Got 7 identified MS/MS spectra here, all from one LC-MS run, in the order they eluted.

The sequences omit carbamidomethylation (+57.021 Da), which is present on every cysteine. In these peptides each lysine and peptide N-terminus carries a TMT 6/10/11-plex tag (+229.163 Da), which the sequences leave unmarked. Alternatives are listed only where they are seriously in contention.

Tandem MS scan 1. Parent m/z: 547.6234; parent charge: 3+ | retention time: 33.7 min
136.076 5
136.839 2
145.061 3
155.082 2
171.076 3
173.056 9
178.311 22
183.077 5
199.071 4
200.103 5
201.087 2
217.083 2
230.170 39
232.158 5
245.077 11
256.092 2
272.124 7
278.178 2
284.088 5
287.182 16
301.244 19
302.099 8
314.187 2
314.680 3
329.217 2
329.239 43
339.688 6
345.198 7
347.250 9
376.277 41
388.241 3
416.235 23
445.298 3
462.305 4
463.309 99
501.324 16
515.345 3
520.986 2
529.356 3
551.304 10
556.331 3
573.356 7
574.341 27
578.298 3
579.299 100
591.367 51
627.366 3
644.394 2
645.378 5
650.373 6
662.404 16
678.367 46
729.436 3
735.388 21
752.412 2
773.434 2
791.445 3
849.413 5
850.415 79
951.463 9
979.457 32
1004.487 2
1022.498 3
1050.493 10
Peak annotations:
579.299  b3
463.309  y2
850.415  b6
591.367  y3
678.367  b4
376.277  y1
230.170  whole tag
979.457  b7
574.341  y3-NH3
416.235  b2
735.388  b5
287.182  y3-H2O 2+
662.404  y4
245.077  internal-DE
551.304  a3
1050.493  b8
173.056  internal-GD
951.463  a7
302.099  internal-GDE
573.356  y3-H2O
272.124  internal-VGD
345.198  b1
650.373  a4
645.378  y4-NH3
183.077  internal-EA-H2O
232.158  y2 2+
200.103  internal-AQ
136.076  Y immonium
284.088  internal-GDE-H2O
388.241  a2
791.445  y5
145.061  internal-GD-CO
1022.498  a8
445.298  y2-H2O
217.083  internal-DE-CO
773.434  y5-H2O
201.087  internal-EA
644.394  y4-H2O
Potential peptides:
1. DAYVGDEAQSK, probability 0.99
Monoisotopic mass: 1639.8459 Da; Precursor error: +1.5 ppm; Bonds covered: 10 of 10; Precursor neutral mass: 1639.848 Da; Order not fixed by the main ion series: none

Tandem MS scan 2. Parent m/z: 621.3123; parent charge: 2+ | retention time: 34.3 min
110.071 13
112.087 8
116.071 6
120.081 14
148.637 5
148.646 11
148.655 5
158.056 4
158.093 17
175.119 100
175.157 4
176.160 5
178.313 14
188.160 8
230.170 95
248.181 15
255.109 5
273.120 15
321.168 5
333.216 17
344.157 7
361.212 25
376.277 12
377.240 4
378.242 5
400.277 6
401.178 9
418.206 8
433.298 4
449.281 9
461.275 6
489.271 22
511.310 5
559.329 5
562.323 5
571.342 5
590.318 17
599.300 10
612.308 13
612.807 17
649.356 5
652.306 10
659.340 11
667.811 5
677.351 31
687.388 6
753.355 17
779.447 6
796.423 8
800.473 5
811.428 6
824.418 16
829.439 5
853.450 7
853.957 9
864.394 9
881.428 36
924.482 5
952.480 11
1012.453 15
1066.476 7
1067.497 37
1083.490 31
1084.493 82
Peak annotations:
175.119  y1
230.170  whole tag
1067.497  b8
677.351  b4
361.212  b1
489.271  b2
590.318  b3
158.093  y1-NH3
753.355  y7
612.807  parent-H2O 2+ iso1
333.216  a1
824.418  b5
273.120  y2-NH3
120.081  F immonium
612.308  parent-H2O 2+
659.340  b4-H2O
952.480  b7
652.306  y6
401.178  y4-NH3
864.394  y8-NH3
418.206  y4
796.423  a5
112.087  R-NH3 immonium
344.157  y3-NH3
461.275  a2
562.323  a3
649.356  a4
924.482  a7
Potential peptides:
1. MQTSFGADR, probability 0.99
Monoisotopic mass: 1240.6073 Da; Precursor error: +2.2 ppm; Bonds covered: 7 of 8; Precursor neutral mass: 1240.610 Da; Order not fixed by the main ion series: G6-A7

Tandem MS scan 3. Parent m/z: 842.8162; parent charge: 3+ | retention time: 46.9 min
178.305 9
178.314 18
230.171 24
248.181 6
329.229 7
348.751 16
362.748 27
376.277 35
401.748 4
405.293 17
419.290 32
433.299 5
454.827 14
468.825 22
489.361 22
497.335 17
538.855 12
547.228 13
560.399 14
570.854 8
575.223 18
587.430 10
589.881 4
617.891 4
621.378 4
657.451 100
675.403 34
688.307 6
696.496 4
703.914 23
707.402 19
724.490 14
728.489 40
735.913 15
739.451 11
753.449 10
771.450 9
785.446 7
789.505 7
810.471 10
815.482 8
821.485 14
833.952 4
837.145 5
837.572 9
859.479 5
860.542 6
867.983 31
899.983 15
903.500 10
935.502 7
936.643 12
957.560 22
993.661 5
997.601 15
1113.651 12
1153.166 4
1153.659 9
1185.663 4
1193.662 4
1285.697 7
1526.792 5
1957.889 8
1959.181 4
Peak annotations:
657.451  y4
728.489  y5
376.277  y1
419.290  b3 2+
362.748  b2 2+
230.171  whole tag
489.361  y2
468.825  b4 2+
957.560  y7
707.402  b9 2+
497.335  b5 2+
735.913  b10 2+
899.983  b13 2+
724.490  b2
821.485  parent-CH4SO 3+
560.399  y3
936.643  b4
1113.651  y9
587.430  b1
837.572  b3
570.854  b6 2+
1285.697  y11
785.446  b11 2+
329.229  y4 2+
935.502  b14 2+
837.145  parent-NH3 3+
993.661  b5
696.496  a2
833.952  b12-NH3 2+
621.378  b7 2+
Potential peptides:
1. KHIVGM[Oxidation]TGDGVNDAPALK, probability 0.99
Monoisotopic mass: 2525.4244 Da; Precursor error: +0.9 ppm; Bonds covered: 15 of 17; Precursor neutral mass: 2525.427 Da; Order not fixed by the main ion series: G8-D9, N12-D13

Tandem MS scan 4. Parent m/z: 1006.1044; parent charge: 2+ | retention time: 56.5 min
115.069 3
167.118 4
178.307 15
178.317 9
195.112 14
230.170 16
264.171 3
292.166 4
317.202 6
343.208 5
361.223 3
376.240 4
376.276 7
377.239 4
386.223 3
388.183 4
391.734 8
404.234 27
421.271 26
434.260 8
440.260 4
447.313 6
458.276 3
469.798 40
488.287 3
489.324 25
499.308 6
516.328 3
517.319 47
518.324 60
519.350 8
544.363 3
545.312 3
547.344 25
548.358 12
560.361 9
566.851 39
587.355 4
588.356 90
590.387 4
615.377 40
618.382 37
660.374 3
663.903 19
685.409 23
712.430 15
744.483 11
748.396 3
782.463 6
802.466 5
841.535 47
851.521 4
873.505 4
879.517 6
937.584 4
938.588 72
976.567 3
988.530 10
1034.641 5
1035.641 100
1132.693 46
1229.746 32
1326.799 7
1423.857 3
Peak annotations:
1035.641  y8
588.356  b4
938.588  y7
518.324  y8 2+
517.319  b3
841.535  y6
1132.693  y9
615.377  y10 2+
566.851  y9 2+
1229.746  y10
404.234  b2
489.324  a3
685.409  b5
663.903  y11 2+
230.170  whole tag
712.430  y12 2+
195.112  internal-PP
548.358  y3
744.483  y5
560.361  a4
1326.799  y11
376.276  y1
782.463  b6
499.308  b3-H2O
317.202  b1
447.313  y2
879.517  b7
167.118  internal-PP-CO
376.240  a2
292.166  internal-PPP
851.521  a7
386.223  b2-H2O
1423.857  y12
976.567  b8
488.287  internal-PPPPV
Potential peptides:
1. SSIAPPPPPPPPVTAK, probability 0.99
Monoisotopic mass: 2010.1919 Da; Precursor error: +1.1 ppm; Bonds covered: 14 of 15; Precursor neutral mass: 2010.194 Da; Order not fixed by the main ion series: P12-V13

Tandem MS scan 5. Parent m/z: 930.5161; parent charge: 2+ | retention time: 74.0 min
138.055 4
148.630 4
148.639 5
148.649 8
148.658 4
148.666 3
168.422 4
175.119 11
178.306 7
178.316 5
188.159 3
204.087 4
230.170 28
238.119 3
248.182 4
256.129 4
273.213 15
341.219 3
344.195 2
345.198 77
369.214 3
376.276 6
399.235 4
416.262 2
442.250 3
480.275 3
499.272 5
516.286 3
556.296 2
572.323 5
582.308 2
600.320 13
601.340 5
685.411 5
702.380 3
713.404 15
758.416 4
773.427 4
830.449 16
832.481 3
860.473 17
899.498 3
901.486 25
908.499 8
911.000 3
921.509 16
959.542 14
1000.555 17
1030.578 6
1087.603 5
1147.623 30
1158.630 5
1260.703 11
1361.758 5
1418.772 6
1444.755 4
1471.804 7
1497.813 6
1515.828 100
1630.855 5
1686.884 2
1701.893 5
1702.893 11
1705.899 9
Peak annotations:
345.198  b1
1147.623  y12
230.170  whole tag
901.486  y10
860.473  b6
1000.555  y11
921.509  parent-H2O 2+
830.449  y9
713.404  b5
959.542  b7
600.320  b4
175.119  y1
1260.703  y13
1030.578  b8
1418.772  y15
685.411  a5
1361.758  y14
1158.630  b10
572.323  a4
499.272  b3
1087.603  b9
601.340  y6
773.427  y8
399.235  y4-NH3
256.129  internal-PGT
1444.755  b13
758.416  y16 2+
832.481  a6
442.250  b2
369.214  internal-PGTI
516.286  internal-PGTIF
238.119  internal-PGT-H2O
582.308  b4-H2O
416.262  y4
Potential peptides:
1. DPGTIFVAGATGQAGIR, probability 0.99
Monoisotopic mass: 1859.0104 Da; Precursor error: +3.9 ppm; Bonds covered: 13 of 16; Precursor neutral mass: 1859.018 Da; Order not fixed by the main ion series: G12-Q13, A14-I16

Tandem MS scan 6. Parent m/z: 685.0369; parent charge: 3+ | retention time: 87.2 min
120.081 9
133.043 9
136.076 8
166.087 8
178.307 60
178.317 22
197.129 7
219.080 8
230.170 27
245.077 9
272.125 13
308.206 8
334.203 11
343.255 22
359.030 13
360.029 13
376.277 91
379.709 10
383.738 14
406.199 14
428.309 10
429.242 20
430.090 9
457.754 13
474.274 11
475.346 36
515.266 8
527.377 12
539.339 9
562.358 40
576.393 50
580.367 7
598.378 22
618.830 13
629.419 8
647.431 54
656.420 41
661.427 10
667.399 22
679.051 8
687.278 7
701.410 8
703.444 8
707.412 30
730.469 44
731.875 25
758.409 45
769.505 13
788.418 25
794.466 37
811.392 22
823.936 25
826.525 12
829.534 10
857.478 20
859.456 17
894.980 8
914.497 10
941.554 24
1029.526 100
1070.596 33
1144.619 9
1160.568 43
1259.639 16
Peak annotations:
1029.526  b8
376.277  y1
647.431  y4
576.393  y3
758.409  b5
730.469  y5-CH4SO
1160.568  b9
794.466  y5
475.346  y2
230.170  whole tag
343.255  b1
598.378  b4
857.478  b6
1259.639  b10
272.125  internal-VGD
829.534  y6-CH4SO
914.497  b7
133.043  C(cam) immonium
629.419  y4-H2O
219.080  internal-M[Oxidation]A
580.367  b4-H2O
Potential peptides:
1. LPSACVGDMVM[Oxidation]ATVK, probability 0.99
Monoisotopic mass: 2052.0823 Da; Precursor error: +3.2 ppm; Bonds covered: 12 of 14; Precursor neutral mass: 2052.089 Da; Order not fixed by the main ion series: P2-A4

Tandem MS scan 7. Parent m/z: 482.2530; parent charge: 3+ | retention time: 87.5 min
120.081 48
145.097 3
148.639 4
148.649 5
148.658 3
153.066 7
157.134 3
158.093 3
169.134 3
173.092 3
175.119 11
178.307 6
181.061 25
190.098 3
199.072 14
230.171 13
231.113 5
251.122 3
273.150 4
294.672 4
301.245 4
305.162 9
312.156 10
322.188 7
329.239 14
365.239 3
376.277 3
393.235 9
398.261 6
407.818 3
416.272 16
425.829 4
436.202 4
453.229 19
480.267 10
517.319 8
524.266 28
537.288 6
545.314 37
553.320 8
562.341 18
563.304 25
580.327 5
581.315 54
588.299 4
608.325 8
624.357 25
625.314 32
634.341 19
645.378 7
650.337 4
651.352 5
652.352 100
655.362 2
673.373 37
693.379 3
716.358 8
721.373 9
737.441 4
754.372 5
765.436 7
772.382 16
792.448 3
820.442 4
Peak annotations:
120.081  F immonium
673.373  b4
545.314  b3
625.314  y5
524.266  y4
453.229  y3
772.382  y6
416.272  b2
329.239  b1
230.171  whole tag
175.119  y1
305.162  y2-NH3
517.319  a3
645.378  a4
322.188  y2
398.261  b2-H2O
754.372  y6-H2O
820.442  b5
301.245  a1
436.202  y3-NH3
792.448  a5
158.093  y1-NH3
655.362  b4-H2O
Potential peptides:
1. VSEQFTAMFR, probability 0.99
Monoisotopic mass: 1443.7383 Da; Precursor error: -0.8 ppm; Bonds covered: 9 of 9; Precursor neutral mass: 1443.737 Da; Order not fixed by the main ion series: none

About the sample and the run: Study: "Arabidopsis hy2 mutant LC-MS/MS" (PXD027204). Species: Arabidopsis thaliana. Recorded for this sample: strain: Col-4; material: seedlings; genotype: wild type; medium: half-strength Murashige and Skoog, 1% sucrose, agar; fraction: 5. The protease used was trypsin. Peptides were fragmented with HCD and the spectra were recorded on Orbitrap Fusion Lumos.